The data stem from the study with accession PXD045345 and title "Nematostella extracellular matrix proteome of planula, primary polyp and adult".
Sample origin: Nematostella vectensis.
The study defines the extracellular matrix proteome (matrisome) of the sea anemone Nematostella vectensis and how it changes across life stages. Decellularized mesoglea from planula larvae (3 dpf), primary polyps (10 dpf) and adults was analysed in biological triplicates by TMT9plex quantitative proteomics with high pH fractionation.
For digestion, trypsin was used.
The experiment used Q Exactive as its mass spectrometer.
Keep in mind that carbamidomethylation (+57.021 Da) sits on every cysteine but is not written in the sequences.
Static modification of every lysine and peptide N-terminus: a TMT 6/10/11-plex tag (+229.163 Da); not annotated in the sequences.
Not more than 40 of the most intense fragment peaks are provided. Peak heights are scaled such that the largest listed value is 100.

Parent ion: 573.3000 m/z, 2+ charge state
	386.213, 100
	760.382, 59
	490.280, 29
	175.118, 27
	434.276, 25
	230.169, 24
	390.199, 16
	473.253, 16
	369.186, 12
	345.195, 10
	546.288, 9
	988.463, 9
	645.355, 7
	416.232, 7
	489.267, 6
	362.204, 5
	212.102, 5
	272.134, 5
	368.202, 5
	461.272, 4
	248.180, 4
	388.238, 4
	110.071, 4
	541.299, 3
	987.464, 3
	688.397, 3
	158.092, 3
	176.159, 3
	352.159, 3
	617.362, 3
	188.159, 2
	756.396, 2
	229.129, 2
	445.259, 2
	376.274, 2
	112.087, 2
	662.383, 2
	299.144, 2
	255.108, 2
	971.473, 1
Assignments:
mz,ion
175.118,y1 +R
386.213,y3 +PN
756.396,y7
390.199,b1 +C
489.267,b2 +V
546.288,b3 +G
645.355,b4 +V
760.382,b5 +D
971.473,b7 +PN
158.092,y1-17
272.134,y2-17
368.202,y3-18
369.186,y3-17
362.204,a1
461.272,a2
617.362,a4
212.102,int PN
112.087,immonium R-17
230.169,whole tag
First choice: CVGVDPNR - 99%
Monoisotopic mass: 1144.5862 Da; Precursor error: -0.6 ppm; Matched intensity: 69%; Backbone bonds with an ion: 6 of 7; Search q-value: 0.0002; Source protein: Peptidase M14 domain-containing protein (NEMVEDRAFT_v1g199717, A7RNH8); Location: 204-211; Taxon: Nematostella vectensis; Measured neutral mass: 1144.585 Da; Stretches of unproven order: P6-N7